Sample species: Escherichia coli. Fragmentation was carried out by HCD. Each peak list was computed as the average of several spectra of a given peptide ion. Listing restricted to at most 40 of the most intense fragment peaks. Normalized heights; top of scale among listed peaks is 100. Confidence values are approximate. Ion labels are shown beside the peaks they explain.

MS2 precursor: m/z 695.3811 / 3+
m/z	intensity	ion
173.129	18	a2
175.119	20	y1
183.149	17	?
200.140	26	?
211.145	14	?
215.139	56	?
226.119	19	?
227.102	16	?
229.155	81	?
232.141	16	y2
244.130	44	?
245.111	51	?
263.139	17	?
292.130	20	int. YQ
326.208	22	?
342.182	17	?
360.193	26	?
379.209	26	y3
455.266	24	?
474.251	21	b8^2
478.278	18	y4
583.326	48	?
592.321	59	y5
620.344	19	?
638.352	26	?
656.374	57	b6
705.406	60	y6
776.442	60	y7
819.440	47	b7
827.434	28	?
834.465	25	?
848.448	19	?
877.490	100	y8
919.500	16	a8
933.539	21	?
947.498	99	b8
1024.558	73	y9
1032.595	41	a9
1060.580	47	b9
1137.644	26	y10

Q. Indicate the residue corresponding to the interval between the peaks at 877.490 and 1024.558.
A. Gap 147.068: phenylalanine (F), residue mass 147.068.

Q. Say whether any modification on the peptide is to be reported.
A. No modification to report.

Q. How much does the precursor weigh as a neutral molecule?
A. A neutral mass of 2083.121 Da follows from (m/z − 1.00728) × 3.

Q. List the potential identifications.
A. VTRDALYQLFTALNVFGR [almost certain]

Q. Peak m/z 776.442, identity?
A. At m/z 776.442 the ion is y7, which denotes the last 7 residues (ALNVFGR), charge 1+.

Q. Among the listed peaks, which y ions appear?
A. y1, y2, y3, y4, y5, y6, y7, y8, y9 and y10.

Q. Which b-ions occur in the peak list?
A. b6, b7, b8 and b9.

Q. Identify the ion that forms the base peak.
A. For m/z 877.490, the assignment is y8: the last 8 residues (TALNVFGR), charge 1+.